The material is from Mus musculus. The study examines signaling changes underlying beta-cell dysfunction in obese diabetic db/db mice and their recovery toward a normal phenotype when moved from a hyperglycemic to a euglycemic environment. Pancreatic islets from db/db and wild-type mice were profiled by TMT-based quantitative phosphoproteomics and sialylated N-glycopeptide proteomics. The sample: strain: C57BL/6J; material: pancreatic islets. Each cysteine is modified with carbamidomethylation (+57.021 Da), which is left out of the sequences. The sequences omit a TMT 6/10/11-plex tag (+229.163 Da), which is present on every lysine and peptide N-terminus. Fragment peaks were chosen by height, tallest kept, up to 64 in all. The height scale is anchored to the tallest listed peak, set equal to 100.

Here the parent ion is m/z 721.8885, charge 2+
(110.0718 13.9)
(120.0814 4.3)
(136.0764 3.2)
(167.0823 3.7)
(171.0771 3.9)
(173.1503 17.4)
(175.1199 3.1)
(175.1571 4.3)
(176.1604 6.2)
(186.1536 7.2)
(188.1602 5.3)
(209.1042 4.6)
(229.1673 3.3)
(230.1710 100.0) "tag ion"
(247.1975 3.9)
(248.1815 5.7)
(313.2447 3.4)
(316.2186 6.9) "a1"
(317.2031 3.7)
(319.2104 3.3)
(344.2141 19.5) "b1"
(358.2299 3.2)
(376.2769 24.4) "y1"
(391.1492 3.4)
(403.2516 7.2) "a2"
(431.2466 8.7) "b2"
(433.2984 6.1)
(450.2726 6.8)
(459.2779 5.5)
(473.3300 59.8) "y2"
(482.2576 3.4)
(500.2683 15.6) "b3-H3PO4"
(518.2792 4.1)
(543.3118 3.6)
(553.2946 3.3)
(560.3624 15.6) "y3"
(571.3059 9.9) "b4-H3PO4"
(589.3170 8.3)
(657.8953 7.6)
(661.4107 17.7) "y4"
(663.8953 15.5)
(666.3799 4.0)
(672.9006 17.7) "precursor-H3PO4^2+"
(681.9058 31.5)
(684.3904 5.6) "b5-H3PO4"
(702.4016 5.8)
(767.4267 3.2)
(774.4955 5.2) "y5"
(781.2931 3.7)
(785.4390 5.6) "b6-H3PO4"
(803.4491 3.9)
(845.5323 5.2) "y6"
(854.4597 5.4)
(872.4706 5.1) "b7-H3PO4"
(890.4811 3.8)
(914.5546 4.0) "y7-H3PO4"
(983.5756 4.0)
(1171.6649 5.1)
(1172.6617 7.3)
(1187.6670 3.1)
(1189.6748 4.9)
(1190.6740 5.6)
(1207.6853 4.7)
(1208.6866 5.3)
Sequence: NSS[+79.9663]AITSPK (confidence 90%)
Error: +2.8 ppm
Bonds covered: 8 of 8
Source protein: Calcium/calmodulin-dependent protein kinase type II subunit beta (Camk2b, P28652)
Species: Mus musculus
Measured neutral mass: 1441.762 Da